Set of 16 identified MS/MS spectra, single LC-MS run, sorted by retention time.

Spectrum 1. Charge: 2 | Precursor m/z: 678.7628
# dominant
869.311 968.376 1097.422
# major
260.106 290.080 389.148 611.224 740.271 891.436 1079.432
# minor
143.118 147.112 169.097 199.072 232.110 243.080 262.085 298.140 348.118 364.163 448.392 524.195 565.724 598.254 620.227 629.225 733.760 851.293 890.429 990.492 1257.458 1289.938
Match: VC(+57.02)EVEESC(+57.02)GC(+57.02)K
Probability correct: 0.99
Stretches of unproven order: G9-C10
Matched peaks:
147.112,y1
364.163,y3
524.195,y4
611.224,y5
740.271,y6
869.311,y7
968.376,y8
1097.422,y9
1257.458,y10
629.225,y10 2+
260.106,b2
389.148,b3
851.293,y7-H2O
620.227,y10-H2O 2+
232.110,a2
262.085,int. C(+57.02)E-CO
290.080,int. C(+57.02)E

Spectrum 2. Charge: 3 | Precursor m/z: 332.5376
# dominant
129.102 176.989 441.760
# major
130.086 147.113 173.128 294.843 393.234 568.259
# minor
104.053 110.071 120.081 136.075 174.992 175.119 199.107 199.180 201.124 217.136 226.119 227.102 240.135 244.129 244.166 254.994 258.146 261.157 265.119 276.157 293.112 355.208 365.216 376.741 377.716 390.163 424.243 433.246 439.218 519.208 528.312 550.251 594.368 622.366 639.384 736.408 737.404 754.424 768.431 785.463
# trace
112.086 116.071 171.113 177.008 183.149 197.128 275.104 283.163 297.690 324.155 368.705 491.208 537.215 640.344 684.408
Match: LPTRPGLNK
Probability correct: 0.99
Stretches of unproven order: P5-G6
Matched peaks:
147.113,y1
261.157,y2
528.312,y5
684.408,y6
785.463,y7
393.234,y7 2+
441.760,y8 2+
294.843,y8 3+
622.366,b6
129.102,y1-H2O
130.086,y1-NH3
244.129,y2-NH3
768.431,y7-NH3
433.246,y8-NH3 2+
183.149,a2
594.368,a6
355.208,int. PTR
112.086,Imm-R-NH3

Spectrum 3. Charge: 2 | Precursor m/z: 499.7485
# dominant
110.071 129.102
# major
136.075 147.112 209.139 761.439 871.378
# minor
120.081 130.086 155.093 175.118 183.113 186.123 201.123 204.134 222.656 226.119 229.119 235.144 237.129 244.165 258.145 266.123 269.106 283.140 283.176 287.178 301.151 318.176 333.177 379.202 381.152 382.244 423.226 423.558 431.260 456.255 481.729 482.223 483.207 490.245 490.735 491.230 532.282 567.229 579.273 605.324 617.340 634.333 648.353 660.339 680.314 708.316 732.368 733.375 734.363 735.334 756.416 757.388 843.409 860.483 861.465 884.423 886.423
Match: (+42.01)-AAGPQASGAAR
Probability correct: 0.90
Stretches of unproven order: A1-G3, A6-A10
Matched peaks:
175.118,y1
532.282,y6
660.339,y7
757.388,y8
379.202,y8 2+
735.334,b9-H2O

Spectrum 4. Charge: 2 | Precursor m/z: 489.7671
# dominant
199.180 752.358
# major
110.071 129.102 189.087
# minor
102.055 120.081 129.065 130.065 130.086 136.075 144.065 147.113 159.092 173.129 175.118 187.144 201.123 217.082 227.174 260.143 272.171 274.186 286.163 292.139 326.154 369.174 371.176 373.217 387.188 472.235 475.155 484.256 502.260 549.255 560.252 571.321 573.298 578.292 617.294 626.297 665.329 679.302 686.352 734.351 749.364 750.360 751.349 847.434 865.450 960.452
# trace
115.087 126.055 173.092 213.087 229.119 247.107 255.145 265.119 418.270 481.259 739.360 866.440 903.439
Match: LLSSC(+57.02)GTIK
Probability correct: 0.99
Stretches of unproven order: G6-I8
Matched peaks:
147.113,y1
418.270,y4
578.292,y5
665.329,y6
752.358,y7
865.450,y8
227.174,b2
129.102,y1-H2O
130.086,y1-NH3
201.123,y4-NH3 2+
734.351,y7-H2O
847.434,y8-H2O
199.180,a2
481.259,prec-NH3 2+
Another precursor seems to contribute: DTPGHGSGWAETPR/3 at m/z 489.89, with y1 175.118, b2 217.082, y2 272.171, y3 373.217, y4 502.260, y5 573.298, y8 903.439, y9 960.452

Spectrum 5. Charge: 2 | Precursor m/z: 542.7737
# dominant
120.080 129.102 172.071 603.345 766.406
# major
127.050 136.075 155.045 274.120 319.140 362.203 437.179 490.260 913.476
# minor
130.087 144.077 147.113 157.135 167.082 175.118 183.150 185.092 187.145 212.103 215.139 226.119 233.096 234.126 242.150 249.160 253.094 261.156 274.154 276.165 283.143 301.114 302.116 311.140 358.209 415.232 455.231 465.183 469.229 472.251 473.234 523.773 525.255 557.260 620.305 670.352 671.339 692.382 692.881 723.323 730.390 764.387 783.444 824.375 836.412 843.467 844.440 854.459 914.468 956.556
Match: GNFYIQTNK
Probability correct: 0.99
Stretches of unproven order: G1-N2
Matched peaks:
147.113,y1
261.156,y2
362.203,y3
490.260,y4
603.345,y5
766.406,y6
913.476,y7
172.071,b2
319.140,b3
129.102,y1-H2O
130.087,y1-NH3
472.251,y4-H2O
473.234,y4-NH3
155.045,b2-NH3
302.116,b3-NH3
144.077,a2
242.150,int. IQ
283.143,int. FY-CO
311.140,int. FY
120.080,Imm-F
136.075,Imm-Y

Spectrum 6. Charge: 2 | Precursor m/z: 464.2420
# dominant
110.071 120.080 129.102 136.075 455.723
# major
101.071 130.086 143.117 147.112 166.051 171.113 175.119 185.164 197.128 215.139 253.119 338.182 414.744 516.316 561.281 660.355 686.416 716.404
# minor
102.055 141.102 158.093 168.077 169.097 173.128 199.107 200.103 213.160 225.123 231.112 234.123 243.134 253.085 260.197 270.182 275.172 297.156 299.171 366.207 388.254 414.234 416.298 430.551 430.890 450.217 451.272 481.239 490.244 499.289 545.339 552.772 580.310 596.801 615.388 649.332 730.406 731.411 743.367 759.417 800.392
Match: (-17.03)-QGLEELQK
Probability correct: 0.90
Stretches of unproven order: Q1-G2, L3-E5
Matched peaks:
147.112,y1
275.172,y2
388.254,y3
759.417,y6
129.102,y1-H2O
130.086,y1-NH3
499.289,y4-H2O
455.723,prec-NH3 2+
101.071,Imm-Q
102.055,Imm-E

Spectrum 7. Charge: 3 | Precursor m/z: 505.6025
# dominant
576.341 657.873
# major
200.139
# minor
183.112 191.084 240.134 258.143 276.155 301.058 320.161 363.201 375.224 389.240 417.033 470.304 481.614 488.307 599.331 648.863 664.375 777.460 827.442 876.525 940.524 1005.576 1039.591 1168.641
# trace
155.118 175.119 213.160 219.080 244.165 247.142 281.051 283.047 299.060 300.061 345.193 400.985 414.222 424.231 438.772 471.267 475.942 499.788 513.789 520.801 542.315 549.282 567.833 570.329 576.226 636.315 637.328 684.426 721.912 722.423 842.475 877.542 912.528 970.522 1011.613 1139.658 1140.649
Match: SMVNLQIQKDNPK
Probability correct: 0.90
Stretches of unproven order: S1-M2, I7-N11, P12-K13
Matched peaks:
244.165,y2
842.475,y7
970.522,y8
542.315,y9 2+
599.331,y10 2+
648.863,y11 2+
219.080,b2
636.315,b11 2+
191.084,a2

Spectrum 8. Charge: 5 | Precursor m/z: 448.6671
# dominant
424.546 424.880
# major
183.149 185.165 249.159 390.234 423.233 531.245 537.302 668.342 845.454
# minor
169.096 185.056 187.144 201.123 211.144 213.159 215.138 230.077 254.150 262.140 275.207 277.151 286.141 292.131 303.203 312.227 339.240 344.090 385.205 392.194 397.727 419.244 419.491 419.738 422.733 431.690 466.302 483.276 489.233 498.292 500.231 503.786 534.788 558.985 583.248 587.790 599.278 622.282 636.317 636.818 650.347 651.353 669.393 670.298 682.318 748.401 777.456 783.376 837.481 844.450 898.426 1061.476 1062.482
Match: VLVPGVPGHHAPIKPAPLSQPK
Probability correct: 0.90
Stretches of unproven order: V1-L2, P4-G5, P7-K14, P15-A16, P17-K22
Matched peaks:
669.393,y6
837.481,y8
419.244,y8 2+
558.985,y16 3+
213.159,b2
312.227,b3
466.302,b5
777.456,b16-NH3 2+
185.165,a2
Another precursor seems to contribute: VLDGIPPPYDKK/3 at m/z 447.92, with y2 275.207, b4 385.205, y3 390.234, b5 498.292, y5 650.347, y7 844.450

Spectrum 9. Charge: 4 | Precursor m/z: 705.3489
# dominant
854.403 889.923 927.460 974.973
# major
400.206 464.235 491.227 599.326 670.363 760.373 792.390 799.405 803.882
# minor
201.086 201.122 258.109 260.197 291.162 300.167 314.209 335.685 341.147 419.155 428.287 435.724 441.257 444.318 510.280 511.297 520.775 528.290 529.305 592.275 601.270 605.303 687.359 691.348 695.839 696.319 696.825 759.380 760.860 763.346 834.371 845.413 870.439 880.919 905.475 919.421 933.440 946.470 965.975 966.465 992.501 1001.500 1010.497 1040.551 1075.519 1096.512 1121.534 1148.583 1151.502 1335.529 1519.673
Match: RAAAASAAEAGIATSGTEGERDTDDALLK
Probability correct: 0.90
Stretches of unproven order: R1-A5, G16-D25, A26-L27, L28-K29
Matched peaks:
260.197,y2
444.318,y4
760.373,y14 2+
803.882,y15 2+
854.403,y16 2+
889.923,y17 2+
946.470,y18 2+
974.973,y19 2+
1010.497,y20 2+
441.257,b5
528.290,b6
599.326,b7
300.167,b7 2+
670.363,b8
335.685,b8 2+
799.405,b9
400.206,b9 2+
870.439,b10
435.724,b10 2+
927.460,b11
464.235,b11 2+
1040.551,b12
520.775,b12 2+
880.919,y17-H2O 2+
965.975,y19-H2O 2+
966.465,y19-NH3 2+
1001.500,y20-H2O 2+
510.280,b6-H2O
291.162,b7-H2O 2+
201.086,int. AE
258.109,int. EAG
Another precursor seems to contribute: TGMESLTVTPC(+57.02)SK/2 at m/z 705.83, with y4 491.227, y5 592.275, y6 691.348, y7 792.390, y8 905.475, y9 992.501

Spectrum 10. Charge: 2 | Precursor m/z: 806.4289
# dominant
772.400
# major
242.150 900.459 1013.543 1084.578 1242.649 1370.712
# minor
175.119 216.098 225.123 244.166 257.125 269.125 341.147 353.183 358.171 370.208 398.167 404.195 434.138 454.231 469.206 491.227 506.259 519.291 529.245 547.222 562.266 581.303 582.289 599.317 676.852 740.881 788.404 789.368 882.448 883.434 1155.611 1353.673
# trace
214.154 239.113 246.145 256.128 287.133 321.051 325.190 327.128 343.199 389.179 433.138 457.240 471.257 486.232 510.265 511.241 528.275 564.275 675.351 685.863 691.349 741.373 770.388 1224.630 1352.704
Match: LQQSAALQPLASC(+57.02)PK
Probability correct: 0.99
Stretches of unproven order: L1-Q2, P14-K15
Matched peaks:
244.166,y2
404.195,y3
491.227,y4
562.266,y5
675.351,y6
772.400,y7
900.459,y8
1013.543,y9
1084.578,y10
1155.611,y11
1242.649,y12
1370.712,y13
685.863,y13 2+
242.150,b2
370.208,b3
457.240,b4
528.275,b5
599.317,b6
882.448,y8-H2O
883.434,y8-NH3
1224.630,y12-H2O
1352.704,y13-H2O
1353.673,y13-NH3
676.852,y13-H2O 2+
740.881,y14-H2O 2+
741.373,y14-NH3 2+
225.123,b2-NH3
353.183,b3-NH3
510.265,b5-H2O
581.303,b6-H2O
582.289,b6-NH3
214.154,a2
216.098,int. QS
257.125,int. QQ
269.125,int. QSA-H2O
287.133,int. QSA
343.199,int. SAAL
358.171,int. QSAA
529.245,int. PLASC(+57.02)

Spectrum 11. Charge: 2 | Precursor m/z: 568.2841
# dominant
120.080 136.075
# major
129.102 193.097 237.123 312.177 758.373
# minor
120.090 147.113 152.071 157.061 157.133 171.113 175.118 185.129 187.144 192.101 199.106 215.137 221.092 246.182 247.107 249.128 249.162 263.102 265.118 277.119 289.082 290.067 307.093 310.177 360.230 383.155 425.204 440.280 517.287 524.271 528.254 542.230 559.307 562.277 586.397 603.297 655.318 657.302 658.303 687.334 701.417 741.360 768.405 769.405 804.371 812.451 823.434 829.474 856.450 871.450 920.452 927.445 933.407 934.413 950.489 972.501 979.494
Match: YTLAYVDYK
Probability correct: 0.99
Stretches of unproven order: none
Matched peaks:
147.113,y1
310.177,y2
425.204,y3
524.271,y4
687.334,y5
758.373,y6
871.450,y7
972.501,y8
265.118,b2
129.102,y1-H2O
247.107,b2-H2O
237.123,a2
136.075,Imm-Y

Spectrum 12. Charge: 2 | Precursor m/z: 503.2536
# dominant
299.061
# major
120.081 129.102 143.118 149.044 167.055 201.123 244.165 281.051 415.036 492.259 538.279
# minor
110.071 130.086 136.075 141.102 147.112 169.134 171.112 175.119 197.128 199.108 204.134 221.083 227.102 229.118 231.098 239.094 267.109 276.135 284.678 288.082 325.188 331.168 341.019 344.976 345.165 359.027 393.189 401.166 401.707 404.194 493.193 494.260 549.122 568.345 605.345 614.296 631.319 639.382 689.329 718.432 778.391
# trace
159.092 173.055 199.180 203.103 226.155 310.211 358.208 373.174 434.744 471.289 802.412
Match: DGDLIVSMR
Probability correct: 0.90
Stretches of unproven order: D1-G2, S7-M8
Matched peaks:
175.119,y1
393.189,y3
492.259,y4
605.345,y5
718.432,y6
173.055,b2
288.082,b3
401.166,b4
373.174,a4

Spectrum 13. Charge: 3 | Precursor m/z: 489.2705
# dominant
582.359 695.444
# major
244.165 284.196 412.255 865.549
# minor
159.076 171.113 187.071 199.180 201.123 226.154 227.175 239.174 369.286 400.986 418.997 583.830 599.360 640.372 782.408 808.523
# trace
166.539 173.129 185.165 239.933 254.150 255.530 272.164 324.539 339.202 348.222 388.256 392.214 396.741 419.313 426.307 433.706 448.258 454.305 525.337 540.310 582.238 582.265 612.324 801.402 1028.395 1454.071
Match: GELSALLHQLQEK
Probability correct: 0.90
Stretches of unproven order: G1-E2, A5-L6, H8-K13
Matched peaks:
782.408,y6
448.258,y7 2+
540.310,y9 2+
583.830,y10 2+
640.372,y11 2+
187.071,b2
159.076,a2
272.164,a3
Another precursor seems to contribute: LGLLGLPAPK/2 at m/z 489.82, with b2 171.113, y2 244.165, b3 284.196, y4 412.255, b5 454.305, y5 525.337, y6 582.359, y7 695.444, y9 865.549

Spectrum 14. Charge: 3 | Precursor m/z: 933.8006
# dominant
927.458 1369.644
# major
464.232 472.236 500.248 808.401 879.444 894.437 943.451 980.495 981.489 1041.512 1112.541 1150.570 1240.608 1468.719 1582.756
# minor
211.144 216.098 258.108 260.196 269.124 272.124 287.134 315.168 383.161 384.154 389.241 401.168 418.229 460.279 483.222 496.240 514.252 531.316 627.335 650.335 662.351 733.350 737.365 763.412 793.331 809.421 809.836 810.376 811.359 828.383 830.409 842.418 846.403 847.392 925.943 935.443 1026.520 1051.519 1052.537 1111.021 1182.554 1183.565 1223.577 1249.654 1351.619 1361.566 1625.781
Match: EAEALLQSM(+15.99)GLTTDSPIVPPPMSPSSK
Probability correct: 0.90
Stretches of unproven order: E1-A4, Q7-S8, M9-D14, S15-I17, P21-S23, P24-K27
Matched peaks:
418.229,y4
733.350,y7
830.409,y8
927.458,y9
464.232,y9 2+
1026.520,y10
662.351,y13 2+
401.168,b4
514.252,b5
627.335,b6
842.418,b8
383.161,b4-H2O
496.240,b5-H2O
272.124,int. AEA

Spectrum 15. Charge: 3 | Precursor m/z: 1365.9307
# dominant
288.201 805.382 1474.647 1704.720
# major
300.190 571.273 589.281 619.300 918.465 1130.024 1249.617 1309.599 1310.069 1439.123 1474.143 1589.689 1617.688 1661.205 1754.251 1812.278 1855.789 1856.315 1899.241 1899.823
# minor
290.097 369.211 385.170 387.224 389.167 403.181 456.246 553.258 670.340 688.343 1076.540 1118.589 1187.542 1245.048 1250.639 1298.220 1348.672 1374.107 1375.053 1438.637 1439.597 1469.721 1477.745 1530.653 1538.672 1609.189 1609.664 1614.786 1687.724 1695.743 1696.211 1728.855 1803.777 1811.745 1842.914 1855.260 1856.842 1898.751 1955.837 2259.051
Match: SVLSSDVSSGTEAEEEDDGMNDLNHEVMSLIWSEDLR
Probability correct: 0.99
Stretches of unproven order: S1-L3, G10-T11, G19-L23, S29-L30, S33-D35, L36-R37
Matched peaks:
288.201,y2
619.300,y5
805.382,y6
918.465,y7
1118.589,y9
1249.617,y10
1348.672,y11
1477.745,y12
1614.786,y13
1728.855,y14
2259.051,y19
1130.024,y19 2+
1187.542,y20 2+
1245.048,y21 2+
1309.599,y22 2+
1374.107,y23 2+
1438.637,y24 2+
1474.143,y25 2+
1538.672,y26 2+
1617.688,y28 2+
1661.205,y29 2+
1704.720,y30 2+
1754.251,y31 2+
1811.745,y32 2+
1855.260,y33 2+
300.190,b3
387.224,b4
589.281,b6
688.343,b7
1589.689,b30 2+
1609.189,y28-NH3 2+
1695.743,y30-H2O 2+
1696.211,y30-NH3 2+
369.211,b4-H2O
456.246,b5-H2O
571.273,b6-H2O
670.340,b7-H2O
290.097,int. SSD
389.167,int. SSDV
403.181,int. LSSD
1474.647,y25 2+ M+1

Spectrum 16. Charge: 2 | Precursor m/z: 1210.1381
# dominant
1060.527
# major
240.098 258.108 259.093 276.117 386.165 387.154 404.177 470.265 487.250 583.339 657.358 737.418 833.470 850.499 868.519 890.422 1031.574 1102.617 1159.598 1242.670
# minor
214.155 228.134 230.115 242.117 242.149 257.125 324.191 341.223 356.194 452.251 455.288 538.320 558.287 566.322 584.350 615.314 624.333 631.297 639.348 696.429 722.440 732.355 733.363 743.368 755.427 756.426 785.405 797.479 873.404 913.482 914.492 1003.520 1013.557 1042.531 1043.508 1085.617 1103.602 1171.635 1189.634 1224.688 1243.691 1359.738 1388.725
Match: QIVEILTAYASAVGIGTTQVQQE
Probability correct: 0.99
Stretches of unproven order: Q1-I2, G16-T17, Q19-V20, Q22-E23
Matched peaks:
276.117,y2
404.177,y3
631.297,y5
732.355,y6
890.422,y8
1003.520,y9
1060.527,y10
1159.598,y11
1388.725,y14
242.149,b2
341.223,b3
470.265,b4
583.339,b5
696.429,b6
797.479,b7
868.519,b8
1031.574,b9
1102.617,b10
1189.634,b11
1359.738,b13
258.108,y2-H2O
259.093,y2-NH3
386.165,y3-H2O
387.154,y3-NH3
873.404,y8-NH3
1042.531,y10-H2O
1043.508,y10-NH3
324.191,b3-NH3
452.251,b4-H2O
566.322,b5-NH3
850.499,b8-H2O
1013.557,b9-H2O
1171.635,b11-H2O
1242.670,b12-H2O
214.155,a2
228.134,int. QV
230.115,int. TQ
257.125,int. QQ
356.194,int. QVQ
455.288,int. IVEI

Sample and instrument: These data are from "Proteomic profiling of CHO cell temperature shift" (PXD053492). Species sampled: Cricetulus griseus. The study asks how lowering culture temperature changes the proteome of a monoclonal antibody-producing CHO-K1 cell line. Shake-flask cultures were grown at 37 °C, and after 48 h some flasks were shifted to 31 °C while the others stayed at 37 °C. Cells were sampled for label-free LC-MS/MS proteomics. Sample details: strain: CHO-K1 (monoclonal antibody producing); material: cells; medium: SFM-II; treatment: 37 °C (no shift). The proteins had been digested by trypsin. These are HCD spectra acquired on Orbitrap Eclipse.